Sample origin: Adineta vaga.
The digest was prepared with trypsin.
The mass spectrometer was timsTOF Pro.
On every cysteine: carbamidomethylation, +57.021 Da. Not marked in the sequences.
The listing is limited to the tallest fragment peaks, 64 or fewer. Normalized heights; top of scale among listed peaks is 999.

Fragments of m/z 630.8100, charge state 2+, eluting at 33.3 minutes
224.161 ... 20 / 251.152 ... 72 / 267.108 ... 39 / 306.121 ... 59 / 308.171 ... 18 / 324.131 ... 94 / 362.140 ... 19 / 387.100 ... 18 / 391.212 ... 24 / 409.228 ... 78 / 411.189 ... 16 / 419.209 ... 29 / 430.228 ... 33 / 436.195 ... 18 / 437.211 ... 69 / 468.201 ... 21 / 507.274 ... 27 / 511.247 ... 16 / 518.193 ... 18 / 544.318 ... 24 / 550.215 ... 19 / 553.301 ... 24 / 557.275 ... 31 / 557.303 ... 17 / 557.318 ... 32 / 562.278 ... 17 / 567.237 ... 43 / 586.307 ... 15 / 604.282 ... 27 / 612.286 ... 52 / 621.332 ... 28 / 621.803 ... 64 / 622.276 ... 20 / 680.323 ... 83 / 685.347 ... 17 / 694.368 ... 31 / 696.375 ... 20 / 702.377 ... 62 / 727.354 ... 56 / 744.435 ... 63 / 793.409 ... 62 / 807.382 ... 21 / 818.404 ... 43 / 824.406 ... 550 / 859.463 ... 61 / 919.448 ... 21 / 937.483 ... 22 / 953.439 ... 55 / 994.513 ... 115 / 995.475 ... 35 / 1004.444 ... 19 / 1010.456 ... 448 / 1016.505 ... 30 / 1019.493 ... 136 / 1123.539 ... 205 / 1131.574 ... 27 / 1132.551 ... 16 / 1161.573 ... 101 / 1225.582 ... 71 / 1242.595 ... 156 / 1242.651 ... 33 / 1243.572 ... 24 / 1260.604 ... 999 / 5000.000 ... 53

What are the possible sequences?
- EHGIPGYNAFR (confidence 0.99)

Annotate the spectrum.
267.108: b2
306.121: b3-H2O
308.171: int. HGI
324.131: b3
419.209: b4-H2O
437.211: b4
507.274: y4
621.803: p-H2O(2+)
727.354: y6
807.382: y7-NH3
824.406: y7
937.483: y8
994.513: y9
1131.574: y10

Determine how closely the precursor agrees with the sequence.
The calculated m/z is 630.8096, so the error is +0.6 ppm.

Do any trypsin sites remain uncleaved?
No site was missed.